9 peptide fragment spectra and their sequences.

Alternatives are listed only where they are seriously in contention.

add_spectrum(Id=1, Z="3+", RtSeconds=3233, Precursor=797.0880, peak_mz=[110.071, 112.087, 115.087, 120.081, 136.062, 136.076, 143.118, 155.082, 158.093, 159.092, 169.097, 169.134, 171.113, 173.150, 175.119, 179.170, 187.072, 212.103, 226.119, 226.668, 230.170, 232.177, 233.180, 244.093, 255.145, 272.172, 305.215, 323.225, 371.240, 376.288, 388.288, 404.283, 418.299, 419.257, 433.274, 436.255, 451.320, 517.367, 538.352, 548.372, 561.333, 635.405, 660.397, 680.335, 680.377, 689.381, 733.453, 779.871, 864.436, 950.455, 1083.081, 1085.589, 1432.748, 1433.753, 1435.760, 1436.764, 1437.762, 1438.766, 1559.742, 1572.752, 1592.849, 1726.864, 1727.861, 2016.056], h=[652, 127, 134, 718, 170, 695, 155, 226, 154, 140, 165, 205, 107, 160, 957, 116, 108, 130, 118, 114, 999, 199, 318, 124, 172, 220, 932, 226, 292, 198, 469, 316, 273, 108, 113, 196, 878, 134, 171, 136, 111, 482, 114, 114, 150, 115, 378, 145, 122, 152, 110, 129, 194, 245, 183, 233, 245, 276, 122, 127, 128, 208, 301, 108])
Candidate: [+304.2071]-MFRPMEEEFGPVPSK[+304.2071] (probable)
Assignments: imm. R-NH3 (112.087), imm. F (120.081), whole tag (305.215), b1 (436.255), y1 (451.320), y2 (538.352), y3 (635.405), b10++ (779.871)

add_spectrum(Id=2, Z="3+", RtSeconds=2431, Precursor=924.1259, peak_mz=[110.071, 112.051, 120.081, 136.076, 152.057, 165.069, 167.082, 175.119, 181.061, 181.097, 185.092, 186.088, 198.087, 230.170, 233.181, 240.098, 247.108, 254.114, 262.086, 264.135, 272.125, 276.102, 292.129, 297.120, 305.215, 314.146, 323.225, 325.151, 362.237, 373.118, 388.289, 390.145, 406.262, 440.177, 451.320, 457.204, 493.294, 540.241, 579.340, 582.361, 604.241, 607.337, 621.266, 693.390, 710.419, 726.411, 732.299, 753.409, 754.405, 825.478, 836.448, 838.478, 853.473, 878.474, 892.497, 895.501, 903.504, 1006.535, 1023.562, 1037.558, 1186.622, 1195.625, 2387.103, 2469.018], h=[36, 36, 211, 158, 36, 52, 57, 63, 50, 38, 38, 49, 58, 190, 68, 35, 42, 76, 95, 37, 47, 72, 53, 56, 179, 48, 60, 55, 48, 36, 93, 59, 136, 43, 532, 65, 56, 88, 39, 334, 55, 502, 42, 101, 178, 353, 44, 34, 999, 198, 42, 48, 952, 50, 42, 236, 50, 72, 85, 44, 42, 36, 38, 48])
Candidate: [+304.2071]-TSNFVPSSANM[+15.9949]QYQGQQMK[+304.2071] (secure)
Assignments: imm. F (120.081), imm. Y (136.076), int. PS-H2O (167.082), int. PS (185.092), int. AN (186.088), int. PSS-H2O (254.114), int. NM[+15.9949] (262.086), int. QY-CO (264.135), int. PSS (272.125), int. M[+15.9949]Q (276.102), int. QY (292.129), whole tag (305.215), int. QGQ (314.146), int. NM[+15.9949]Q (390.145), b1 (406.262), y1 (451.320), int. PSSAN (457.204), b2 (493.294), a3 (579.340), y2 (582.361), int. PSSANM[+15.9949] (604.241), b3 (607.337), y3-NH3 (693.390), y3 (710.419), a4 (726.411), b4 (754.405), a5 (825.478), b5-NH3 (836.448), y4 (838.478), b5 (853.473), y5-NH3 (878.474), y5 (895.501), y6-NH3 (1006.535), y6 (1023.562), b7 (1037.558), y7 (1186.622), b9 (1195.625)

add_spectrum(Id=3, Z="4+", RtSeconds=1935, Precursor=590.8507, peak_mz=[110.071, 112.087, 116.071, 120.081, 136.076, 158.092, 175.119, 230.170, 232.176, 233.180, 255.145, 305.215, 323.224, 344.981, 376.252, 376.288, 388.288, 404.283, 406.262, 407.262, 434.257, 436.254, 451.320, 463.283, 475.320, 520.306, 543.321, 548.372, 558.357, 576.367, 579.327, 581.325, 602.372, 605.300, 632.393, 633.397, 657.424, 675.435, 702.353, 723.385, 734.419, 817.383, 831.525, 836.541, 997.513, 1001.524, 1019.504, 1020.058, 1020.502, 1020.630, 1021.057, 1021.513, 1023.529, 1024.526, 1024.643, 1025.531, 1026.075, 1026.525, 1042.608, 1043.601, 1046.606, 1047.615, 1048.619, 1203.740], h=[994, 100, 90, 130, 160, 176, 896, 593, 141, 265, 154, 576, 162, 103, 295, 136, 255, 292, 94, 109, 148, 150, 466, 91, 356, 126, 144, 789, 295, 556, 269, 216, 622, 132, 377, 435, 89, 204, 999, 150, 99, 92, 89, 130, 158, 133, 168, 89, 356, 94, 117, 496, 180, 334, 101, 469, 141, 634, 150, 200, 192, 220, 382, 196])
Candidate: [+304.2071]-MSK[+304.2071]SDPDK[+304.2071]LATVR (probable)
Assignments: imm. R-NH3 (112.087), y1-NH3 (158.092), y1 (175.119), whole tag (305.215), b1 (436.254), b5++ (579.327), y8++ (602.372), y8 (1203.740)

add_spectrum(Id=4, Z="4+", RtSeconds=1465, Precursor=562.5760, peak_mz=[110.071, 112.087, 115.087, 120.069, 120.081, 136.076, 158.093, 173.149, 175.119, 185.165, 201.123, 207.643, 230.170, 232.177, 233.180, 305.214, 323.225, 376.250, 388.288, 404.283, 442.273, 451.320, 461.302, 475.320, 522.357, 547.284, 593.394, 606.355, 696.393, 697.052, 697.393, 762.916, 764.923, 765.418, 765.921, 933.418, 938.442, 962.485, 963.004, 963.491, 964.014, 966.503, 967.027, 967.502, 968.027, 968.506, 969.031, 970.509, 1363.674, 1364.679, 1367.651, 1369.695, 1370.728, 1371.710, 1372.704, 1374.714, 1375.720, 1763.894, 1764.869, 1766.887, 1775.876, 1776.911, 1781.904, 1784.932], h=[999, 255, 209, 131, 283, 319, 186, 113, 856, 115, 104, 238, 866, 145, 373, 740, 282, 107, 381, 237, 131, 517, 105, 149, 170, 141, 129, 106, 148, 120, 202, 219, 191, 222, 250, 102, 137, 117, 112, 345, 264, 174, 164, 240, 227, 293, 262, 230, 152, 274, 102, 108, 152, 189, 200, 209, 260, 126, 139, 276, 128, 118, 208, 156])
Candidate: [+304.2071]-VAMSREDK[+304.2071]EAAK[+304.2071] (probable)
Assignments: imm. R-NH3 (112.087), whole tag (305.214), b1 (404.283), y1 (451.320), b2 (475.320), y2 (522.357), b7++ (547.284), y3 (593.394), b3 (606.355)

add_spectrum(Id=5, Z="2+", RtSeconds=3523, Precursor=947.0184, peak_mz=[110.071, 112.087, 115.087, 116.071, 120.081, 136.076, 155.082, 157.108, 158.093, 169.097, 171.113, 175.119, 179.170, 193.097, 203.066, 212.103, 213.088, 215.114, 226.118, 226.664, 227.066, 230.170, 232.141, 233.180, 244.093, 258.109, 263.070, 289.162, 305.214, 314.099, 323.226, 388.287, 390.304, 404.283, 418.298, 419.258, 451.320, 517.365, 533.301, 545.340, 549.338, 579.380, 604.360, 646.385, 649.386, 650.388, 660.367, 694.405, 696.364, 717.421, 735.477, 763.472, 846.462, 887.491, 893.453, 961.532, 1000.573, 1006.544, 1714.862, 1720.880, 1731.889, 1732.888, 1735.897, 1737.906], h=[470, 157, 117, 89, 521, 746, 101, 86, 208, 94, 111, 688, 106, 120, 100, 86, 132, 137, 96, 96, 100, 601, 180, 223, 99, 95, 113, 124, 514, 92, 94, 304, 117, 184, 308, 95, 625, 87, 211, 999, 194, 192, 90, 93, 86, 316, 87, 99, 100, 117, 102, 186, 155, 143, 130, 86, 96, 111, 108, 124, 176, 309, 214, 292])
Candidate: [+42.0106]-SDSEK[+304.2071]LNLDSIIGR (probable)
Assignments: imm. R-NH3 (112.087), y1-H2O (157.108), y1-NH3 (158.093), y1 (175.119), y2-NH3 (215.114), b2-H2O (227.066), y2 (232.141), whole tag (305.214), b3-H2O (314.099), y5 (545.340), int. SEK[+304.2071] (649.386), y6 (660.367), y8 (887.491), b5 (893.453), y9 (1000.573), b6 (1006.544)

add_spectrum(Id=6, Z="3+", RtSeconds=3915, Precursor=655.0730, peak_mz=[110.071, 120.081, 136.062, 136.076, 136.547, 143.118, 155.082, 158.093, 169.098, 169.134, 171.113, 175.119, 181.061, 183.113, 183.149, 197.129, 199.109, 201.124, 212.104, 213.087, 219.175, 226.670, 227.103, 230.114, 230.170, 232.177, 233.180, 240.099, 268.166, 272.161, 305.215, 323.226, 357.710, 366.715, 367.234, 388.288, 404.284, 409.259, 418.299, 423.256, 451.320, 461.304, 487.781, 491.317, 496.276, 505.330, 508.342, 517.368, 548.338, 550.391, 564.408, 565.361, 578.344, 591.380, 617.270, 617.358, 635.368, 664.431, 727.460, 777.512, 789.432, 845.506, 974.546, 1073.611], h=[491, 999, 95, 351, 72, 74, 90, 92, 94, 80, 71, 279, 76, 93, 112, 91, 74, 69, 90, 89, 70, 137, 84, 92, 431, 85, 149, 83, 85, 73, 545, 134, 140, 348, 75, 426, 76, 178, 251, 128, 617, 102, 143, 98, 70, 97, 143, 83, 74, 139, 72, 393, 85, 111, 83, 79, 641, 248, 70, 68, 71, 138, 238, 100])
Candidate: [+304.2071]-SVSGPIEVLLVNK[+304.2071] (secure)
Assignments: int. GPI (268.166), whole tag (305.215), y1 (451.320), b2 (491.317), y2-NH3 (548.338), y2 (565.361), b3 (578.344), b4-H2O (617.358), b4 (635.368), y3 (664.431), y4 (777.512), b6 (845.506), b7 (974.546), b8 (1073.611)

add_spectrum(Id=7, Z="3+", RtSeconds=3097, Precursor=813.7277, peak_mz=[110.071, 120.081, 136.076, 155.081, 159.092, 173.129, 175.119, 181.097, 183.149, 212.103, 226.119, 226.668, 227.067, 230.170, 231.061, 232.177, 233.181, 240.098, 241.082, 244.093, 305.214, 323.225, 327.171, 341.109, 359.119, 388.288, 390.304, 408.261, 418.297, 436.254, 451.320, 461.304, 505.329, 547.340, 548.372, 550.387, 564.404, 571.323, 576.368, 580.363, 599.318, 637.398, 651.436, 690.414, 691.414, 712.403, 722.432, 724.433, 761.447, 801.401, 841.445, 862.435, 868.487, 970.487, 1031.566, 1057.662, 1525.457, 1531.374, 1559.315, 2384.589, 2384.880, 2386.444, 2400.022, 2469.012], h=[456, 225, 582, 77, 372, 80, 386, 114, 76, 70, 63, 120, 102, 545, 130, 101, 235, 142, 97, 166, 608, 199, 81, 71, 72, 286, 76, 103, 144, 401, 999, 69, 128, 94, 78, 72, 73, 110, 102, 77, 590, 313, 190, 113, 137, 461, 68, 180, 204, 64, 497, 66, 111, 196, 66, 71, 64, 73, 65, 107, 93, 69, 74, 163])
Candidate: [+304.2071]-MYIEEQDDQDGSSWK[+304.2071] (secure)
Assignments: imm. Y (136.076), imm. W (159.092), int. DD (231.061), int. QD (244.093), whole tag (305.214), int. QDD (359.119), a1 (408.261), b1 (436.254), y1 (451.320), a2 (571.323), b2 (599.318), y2 (637.398), b3 (712.403), y3 (724.433), b4 (841.445), y5 (868.487), b5 (970.487)

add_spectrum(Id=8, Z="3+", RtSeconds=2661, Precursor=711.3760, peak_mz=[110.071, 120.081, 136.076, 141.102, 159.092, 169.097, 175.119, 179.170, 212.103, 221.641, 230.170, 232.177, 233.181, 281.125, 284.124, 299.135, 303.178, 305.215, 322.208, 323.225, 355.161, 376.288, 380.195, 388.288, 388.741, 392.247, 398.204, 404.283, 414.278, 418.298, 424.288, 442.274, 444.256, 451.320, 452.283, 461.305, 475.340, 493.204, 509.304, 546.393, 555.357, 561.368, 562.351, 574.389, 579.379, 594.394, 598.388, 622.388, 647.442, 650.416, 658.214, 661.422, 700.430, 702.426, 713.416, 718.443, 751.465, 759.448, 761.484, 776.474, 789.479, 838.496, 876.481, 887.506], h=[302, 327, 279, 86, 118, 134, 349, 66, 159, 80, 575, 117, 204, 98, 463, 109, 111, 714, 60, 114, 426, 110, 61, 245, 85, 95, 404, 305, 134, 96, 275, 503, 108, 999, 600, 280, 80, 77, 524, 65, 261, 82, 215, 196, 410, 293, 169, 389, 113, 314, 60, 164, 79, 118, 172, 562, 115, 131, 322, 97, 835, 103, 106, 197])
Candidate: [+304.2071]-HLFGQPNSAYDFK[+304.2071] (probable)
Assignments: imm. H (110.071), imm. F (120.081), imm. Y (136.076), b1++ (221.641), int. PNS-H2O (281.125), int. PNS (299.135), whole tag (305.215), a1 (414.278), b1 (442.274), b5++ (444.256), y1 (451.320), b2 (555.357), y2 (598.388), b3 (702.426), y3 (713.416), b4 (759.448), y4 (876.481), b5 (887.506)

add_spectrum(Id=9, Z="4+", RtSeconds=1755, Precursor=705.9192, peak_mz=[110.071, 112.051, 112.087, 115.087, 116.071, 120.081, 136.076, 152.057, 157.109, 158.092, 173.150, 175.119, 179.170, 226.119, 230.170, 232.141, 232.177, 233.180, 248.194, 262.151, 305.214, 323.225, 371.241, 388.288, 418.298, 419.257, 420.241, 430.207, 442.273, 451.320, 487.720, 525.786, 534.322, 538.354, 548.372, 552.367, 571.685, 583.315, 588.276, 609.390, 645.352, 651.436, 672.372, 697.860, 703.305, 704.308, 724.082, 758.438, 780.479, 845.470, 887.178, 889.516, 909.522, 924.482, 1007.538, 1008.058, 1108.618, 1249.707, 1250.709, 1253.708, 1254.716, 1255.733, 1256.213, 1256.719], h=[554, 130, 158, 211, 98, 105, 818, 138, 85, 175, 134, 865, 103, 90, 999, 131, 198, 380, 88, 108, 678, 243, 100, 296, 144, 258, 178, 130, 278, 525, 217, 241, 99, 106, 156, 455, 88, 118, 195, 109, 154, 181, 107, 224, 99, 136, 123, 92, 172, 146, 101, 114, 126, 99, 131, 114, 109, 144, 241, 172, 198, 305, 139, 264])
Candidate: [+304.2071]-NK[+304.2071]ESVNK[+304.2071]AQEEVTK[+304.2071] (secure)
Assignments: whole tag (305.214), b1 (419.257), y1 (451.320), b4++ (534.322), y2 (552.367), b7+++ (571.685), y3 (651.436), b11+++ (724.082), y4 (780.479), y5 (909.522), y7 (1108.618)

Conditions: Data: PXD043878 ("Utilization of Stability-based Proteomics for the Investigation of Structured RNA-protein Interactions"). In terms of species, the sample is from Homo sapiens. Sample conditions: strain: LNCaP; material: nuclear lysate. Enzyme used for proteolysis: trypsin. Instrument: Orbitrap Exploris 480, HCD.